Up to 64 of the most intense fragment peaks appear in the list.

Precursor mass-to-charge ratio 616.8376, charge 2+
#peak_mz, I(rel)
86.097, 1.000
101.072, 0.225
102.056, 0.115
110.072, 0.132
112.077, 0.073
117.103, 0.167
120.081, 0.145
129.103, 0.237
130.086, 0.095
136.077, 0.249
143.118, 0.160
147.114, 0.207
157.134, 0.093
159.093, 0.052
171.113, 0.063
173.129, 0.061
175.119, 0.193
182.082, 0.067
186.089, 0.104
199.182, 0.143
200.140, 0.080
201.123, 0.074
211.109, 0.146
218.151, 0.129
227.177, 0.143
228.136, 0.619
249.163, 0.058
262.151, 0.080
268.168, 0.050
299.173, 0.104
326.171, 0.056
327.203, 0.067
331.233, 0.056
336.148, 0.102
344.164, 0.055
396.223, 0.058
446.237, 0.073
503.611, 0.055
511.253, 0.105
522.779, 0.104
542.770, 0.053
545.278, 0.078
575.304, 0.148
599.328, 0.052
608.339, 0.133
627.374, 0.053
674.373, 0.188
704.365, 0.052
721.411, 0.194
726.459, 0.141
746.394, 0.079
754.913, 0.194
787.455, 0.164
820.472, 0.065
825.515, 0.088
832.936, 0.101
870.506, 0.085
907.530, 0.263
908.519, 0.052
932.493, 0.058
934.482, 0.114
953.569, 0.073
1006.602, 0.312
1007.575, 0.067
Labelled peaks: 86.10 = immonium L/I; 129.10 = y1-H2O; 101.07 = immonium Q; 147.11 = y1; 674.37 = y6; 787.46 = y7; 143.12 = a2; 575.30 = y5; 218.15 = y2; 102.06 = immonium E; 934.48 = y8; 299.17 = b3; 522.78 = y9-H2O(2+); 130.09 = y1-NH3; 200.14 = y2-H2O; 201.12 = y2-NH3; 171.11 = b2; 331.23 = y3
Leading candidate: LGQM(ox)LVEDIAK
Certainty: 99%
Elemental formula: C53H93N13O18S
Calculated monoisotopic mass: 1231.6482 Da
Error: +10.1 ppm
Intensity explained: 38%
Cleavages seen: 8 of 10
Organism: Homo sapiens
Neutral mass: 1231.661 Da

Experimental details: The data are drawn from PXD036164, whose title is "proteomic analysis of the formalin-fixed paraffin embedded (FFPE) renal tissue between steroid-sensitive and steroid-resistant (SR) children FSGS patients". Taxonomy: Homo sapiens. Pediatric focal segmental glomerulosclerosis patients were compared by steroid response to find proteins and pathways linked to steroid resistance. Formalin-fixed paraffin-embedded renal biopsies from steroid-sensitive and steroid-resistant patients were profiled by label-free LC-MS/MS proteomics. Cleavage enzyme: trypsin. The spectra come from Q Exactive HF, and fragmentation was by HCD.